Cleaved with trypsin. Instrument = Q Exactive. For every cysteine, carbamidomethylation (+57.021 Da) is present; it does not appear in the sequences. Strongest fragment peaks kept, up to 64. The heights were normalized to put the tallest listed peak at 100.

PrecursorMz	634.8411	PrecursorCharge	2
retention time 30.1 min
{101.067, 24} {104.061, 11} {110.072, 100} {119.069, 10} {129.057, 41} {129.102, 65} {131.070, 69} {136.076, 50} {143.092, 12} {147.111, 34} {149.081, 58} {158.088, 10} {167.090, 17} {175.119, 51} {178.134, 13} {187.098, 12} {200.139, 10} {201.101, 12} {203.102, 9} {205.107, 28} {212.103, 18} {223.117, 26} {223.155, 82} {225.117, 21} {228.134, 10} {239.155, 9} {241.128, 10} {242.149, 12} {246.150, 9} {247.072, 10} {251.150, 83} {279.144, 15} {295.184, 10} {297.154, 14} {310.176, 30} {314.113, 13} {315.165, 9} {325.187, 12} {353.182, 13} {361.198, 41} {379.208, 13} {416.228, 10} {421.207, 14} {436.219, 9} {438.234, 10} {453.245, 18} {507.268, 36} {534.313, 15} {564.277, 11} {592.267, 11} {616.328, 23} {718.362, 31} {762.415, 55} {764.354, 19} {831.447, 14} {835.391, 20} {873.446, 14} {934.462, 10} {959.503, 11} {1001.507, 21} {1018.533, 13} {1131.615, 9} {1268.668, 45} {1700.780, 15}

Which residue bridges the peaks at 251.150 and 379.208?
Subtraction gives 128.058, which matches the residue mass of glutamine (Q) (128.059).

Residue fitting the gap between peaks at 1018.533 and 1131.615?
Taking the difference yields 113.082, in agreement with leucine or isoleucine (L/I), residue mass 113.084.

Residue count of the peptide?
A total of 10 residues.

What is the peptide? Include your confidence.
HLQQPNLQYK (high, 99%)

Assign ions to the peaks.
147.111 (y1) | 310.176 (y2) | 438.234 (y3) | 762.415 (y6) | 1018.533 (y8) | 1131.615 (y9) | 251.150 (b2) | 379.208 (b3) | 507.268 (b4) | 718.362 (b6) | 831.447 (b7) | 416.228 (b7^2) | 959.503 (b8) | 129.102 (y1-H2O) | 421.207 (y3-NH3) | 873.446 (y7-NH3) | 1001.507 (y8-NH3) | 361.198 (b3-H2O) | 223.155 (a2) | 1268.668 (p) | 200.139 (int(NL-CO)) | 212.103 (int(PN)) | 228.134 (int(NL)) | 242.149 (int(LQ)) | 325.187 (int(PNL)) | 453.245 (int(QPNL)) | 110.072 (immonium H) | 136.076 (immonium Y)

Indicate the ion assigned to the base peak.
m/z: 110.072 | Ion: immonium H | Description: the immonium ion of histidine